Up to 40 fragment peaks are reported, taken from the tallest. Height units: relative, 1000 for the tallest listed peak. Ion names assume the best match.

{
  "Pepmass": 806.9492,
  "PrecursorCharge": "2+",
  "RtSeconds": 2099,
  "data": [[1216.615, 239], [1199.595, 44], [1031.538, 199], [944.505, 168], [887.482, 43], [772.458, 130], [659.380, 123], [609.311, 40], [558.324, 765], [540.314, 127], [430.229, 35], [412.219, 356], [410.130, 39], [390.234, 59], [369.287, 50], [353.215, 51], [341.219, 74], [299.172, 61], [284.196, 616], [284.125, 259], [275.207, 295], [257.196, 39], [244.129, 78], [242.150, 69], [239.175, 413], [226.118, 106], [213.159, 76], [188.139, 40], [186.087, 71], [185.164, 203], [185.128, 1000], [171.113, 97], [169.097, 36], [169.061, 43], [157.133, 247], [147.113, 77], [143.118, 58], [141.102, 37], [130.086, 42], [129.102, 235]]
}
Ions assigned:
  129.102 y1-H2O
  130.086 y1-NH3
  141.102 PA-CO internal
  143.118 AV-CO internal
  147.113 y1
  157.133 a2
  169.097 PA internal
  171.113 AV internal
  185.128 b2
  185.164 VI-CO internal
  186.087 GQ internal
  213.159 VI internal
  244.129 DK internal
  257.196 y2-H2O
  275.207 y2
  284.125 PAD internal
  284.196 b3
  299.172 IGQ internal
  341.219 AVIG internal
  390.234 y3
  412.219 PADK internal
  540.314 y5-H2O
  558.324 y5
  772.458 y7
  887.482 y8
  944.505 y9
  1031.538 y10
  1199.595 y12-NH3
  1216.615 y12
Best hit: IAVIGQSGDLTPADKK
Estimated confidence: almost certain
Alternative assignments: none
Formula: C70H121N19O24; Monoisotopic mass: 1611.8832 Da; Bond coverage: 11 of 15; Protein: Pyrimidine-nucleoside phosphorylase (pdp, A0A0B6ADV4); Residues: 148-163; Residues the ladder does not order: I1-A2, G5-Q6, L10-T11, P12-A13

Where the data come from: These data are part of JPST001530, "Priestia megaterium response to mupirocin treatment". Organism: Priestia megaterium NBRC 15308 = ATCC 14581. Experimental condition: strain: NBRC 15308 (ATCC 14581). The enzyme used for digestion was trypsin. The spectra were recorded on Q Exactive.